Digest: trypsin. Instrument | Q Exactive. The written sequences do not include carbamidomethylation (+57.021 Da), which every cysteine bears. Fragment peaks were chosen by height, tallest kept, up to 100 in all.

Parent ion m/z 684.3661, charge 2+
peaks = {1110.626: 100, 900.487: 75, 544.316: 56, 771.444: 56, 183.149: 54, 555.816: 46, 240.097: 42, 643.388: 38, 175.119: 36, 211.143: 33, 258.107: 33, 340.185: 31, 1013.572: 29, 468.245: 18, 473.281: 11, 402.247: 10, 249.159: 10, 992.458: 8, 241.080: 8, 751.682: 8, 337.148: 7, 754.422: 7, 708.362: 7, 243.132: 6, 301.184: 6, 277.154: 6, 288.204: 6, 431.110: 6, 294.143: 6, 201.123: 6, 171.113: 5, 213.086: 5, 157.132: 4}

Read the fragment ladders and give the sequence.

From precursor m/z 684.3661 and charge 2+, the neutral mass comes to 1366.718 Da.

y series read C-terminus first; origin at water plus a proton (19.018):
y1 175.119: +156.101 = R
y2 288.204: +113.085 = L/I
y3 402.247: +114.043 = N
y4 473.281: +71.034 = A
y5 544.316: +71.035 = A
y6 643.388: +99.072 = V
y7 771.444: +128.056 = Q
y8 900.487: +129.043 = E
y9 1013.572: +113.085 = L/I
y10 1110.626: +97.054 = P
What remains between the final y ion and the whole peptide (MH+)? 257.10 = a gap that may be A + W, or C(+57.02) + P, or E + Q (this step gives no order)

b ladder (N-terminus first), start = proton (1.007):
b2 258.107: +257.100 = a gap that may be A + W, or C(+57.02) + P, or E + Q (this step gives no order)
b4 468.245: +210.138 = a gap that may be L/I + P (this step gives no order)

These steps get as far as <257.100>PLEQVAANLR, leaving the gaps open. L is written for L/I.

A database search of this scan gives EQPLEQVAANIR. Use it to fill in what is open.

EQ weighs 257.101, for the gap of 257.100.
The peptide's calculated mass is 1366.720 Da.

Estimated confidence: 0.99
Ion assignments: y1 +R 175.12 | y2 +I 288.20 | y3 +N 402.25 | y4 +A 473.28 | y5 +A 544.32 | y6 +V 643.39 | y7 +Q 771.44 | y8 +E 900.49 | y9 +L 1013.57 | y10 +P 1110.63 | y10^2 555.82 | b2 +EQ 258.11 | b4 +PL 468.25 | y7-17 754.42 | b2-18 240.10 | b2-17 241.08 | b3-18 337.15 | VA internal 171.11 | PL-28 internal 183.15 | PL internal 211.14 | LE internal 243.13 | PLE internal 340.19